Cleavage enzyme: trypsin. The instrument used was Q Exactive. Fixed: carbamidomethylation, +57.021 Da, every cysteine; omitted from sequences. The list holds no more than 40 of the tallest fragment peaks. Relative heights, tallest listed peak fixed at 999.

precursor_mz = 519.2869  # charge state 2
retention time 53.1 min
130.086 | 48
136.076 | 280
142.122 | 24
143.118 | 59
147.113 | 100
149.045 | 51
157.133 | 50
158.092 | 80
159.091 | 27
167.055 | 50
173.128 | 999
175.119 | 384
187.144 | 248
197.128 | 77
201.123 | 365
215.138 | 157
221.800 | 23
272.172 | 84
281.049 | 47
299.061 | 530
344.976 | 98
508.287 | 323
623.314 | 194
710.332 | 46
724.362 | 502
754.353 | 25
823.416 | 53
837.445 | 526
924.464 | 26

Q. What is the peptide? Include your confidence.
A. SIITDVYAR - probable

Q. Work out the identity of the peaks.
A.
136.076: imm. Y
158.092: y1-NH3
173.128: a2
175.119: y1
187.144: int. IT-CO
197.128: int. IT-H2O
201.123: b2
215.138: int. IT
508.287: y4
623.314: y5
724.362: y6
837.445: y7

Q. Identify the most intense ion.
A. The m/z 173.128 peak is a2, meaning the first 2 residues (SI), charge 1+, minus CO.

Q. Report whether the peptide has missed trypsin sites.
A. None.

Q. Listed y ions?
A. y1, y4, y5, y6 and y7.